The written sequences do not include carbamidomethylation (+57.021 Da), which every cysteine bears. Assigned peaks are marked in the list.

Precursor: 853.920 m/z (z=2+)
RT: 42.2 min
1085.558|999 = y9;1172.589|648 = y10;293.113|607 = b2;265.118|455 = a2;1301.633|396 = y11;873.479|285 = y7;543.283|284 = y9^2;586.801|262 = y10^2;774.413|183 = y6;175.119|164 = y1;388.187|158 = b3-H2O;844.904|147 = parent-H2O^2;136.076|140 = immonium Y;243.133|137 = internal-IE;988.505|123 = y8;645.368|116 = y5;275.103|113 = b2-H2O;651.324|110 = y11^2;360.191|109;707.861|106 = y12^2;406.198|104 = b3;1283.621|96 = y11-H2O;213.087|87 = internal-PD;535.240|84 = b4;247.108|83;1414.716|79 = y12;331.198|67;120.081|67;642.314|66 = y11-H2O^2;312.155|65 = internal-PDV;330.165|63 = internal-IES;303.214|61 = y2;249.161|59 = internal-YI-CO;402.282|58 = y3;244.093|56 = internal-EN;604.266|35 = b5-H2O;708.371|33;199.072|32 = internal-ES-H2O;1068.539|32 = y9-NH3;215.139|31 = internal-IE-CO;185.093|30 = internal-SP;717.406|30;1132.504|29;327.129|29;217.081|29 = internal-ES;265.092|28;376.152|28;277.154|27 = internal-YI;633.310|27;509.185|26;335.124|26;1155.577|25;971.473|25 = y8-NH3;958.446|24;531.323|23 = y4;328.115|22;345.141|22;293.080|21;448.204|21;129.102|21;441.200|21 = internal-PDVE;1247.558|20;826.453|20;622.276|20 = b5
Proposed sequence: EYIESPDVENEVKR
Match probability: 0.99
Bonds covered: 12 of 13
Protein's organism: Homo sapiens
Stretches of unproven order: E1-Y2

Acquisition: The material is from Homo sapiens. Fragmentation technique: HCD.